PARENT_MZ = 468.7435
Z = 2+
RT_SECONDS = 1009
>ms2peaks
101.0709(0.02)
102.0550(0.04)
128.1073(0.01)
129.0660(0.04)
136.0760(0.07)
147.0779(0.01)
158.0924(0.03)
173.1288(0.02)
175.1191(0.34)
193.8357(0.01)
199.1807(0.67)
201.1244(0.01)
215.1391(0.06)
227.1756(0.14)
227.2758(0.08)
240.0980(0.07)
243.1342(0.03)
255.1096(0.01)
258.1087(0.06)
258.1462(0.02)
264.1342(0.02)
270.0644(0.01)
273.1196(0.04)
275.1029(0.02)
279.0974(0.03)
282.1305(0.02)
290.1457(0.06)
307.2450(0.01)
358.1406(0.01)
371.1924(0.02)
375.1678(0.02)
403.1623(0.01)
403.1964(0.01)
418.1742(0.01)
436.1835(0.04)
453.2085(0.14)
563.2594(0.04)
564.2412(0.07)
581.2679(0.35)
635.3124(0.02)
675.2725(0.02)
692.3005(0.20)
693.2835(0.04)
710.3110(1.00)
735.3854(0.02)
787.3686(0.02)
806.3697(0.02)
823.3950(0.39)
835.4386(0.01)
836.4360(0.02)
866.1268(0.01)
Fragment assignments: 175.1191 = y1 +R; 290.1457 = y2 +D; 453.2085 = y3 +Y; 581.2679 = y4 +Q; 710.3110 = y5 +E; 823.3950 = y6 +L; 227.1756 = b2 +LL; 158.0924 = y1-NH3; 273.1196 = y2-NH3; 436.1835 = y3-NH3; 563.2594 = y4-H2O; 564.2412 = y4-NH3; 282.1305 = y4-H2O(2+); 692.3005 = y5-H2O; 693.2835 = y5-NH3; 806.3697 = y6-NH3; 403.1964 = y6-H2O(2+); 199.1807 = a2; 215.1391 = internal-LE-CO; 240.0980 = internal-EQ-H2O; 243.1342 = internal-LE; 258.1087 = internal-EQ; 279.0974 = internal-YD; 371.1924 = internal-LEQ; 101.0709 = imm Q; 102.0550 = imm E; 136.0760 = imm Y
Best match: LLEQYDR (very high)
Precursor error: +1.3 ppm | Explained intensity: 90% | Cleavages seen: 6 of 6 | Cleavage: one end was not made by the enzyme

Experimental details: Proteins were subjected to digestion with trypsin. Tandem mass spectra were obtained by HCD.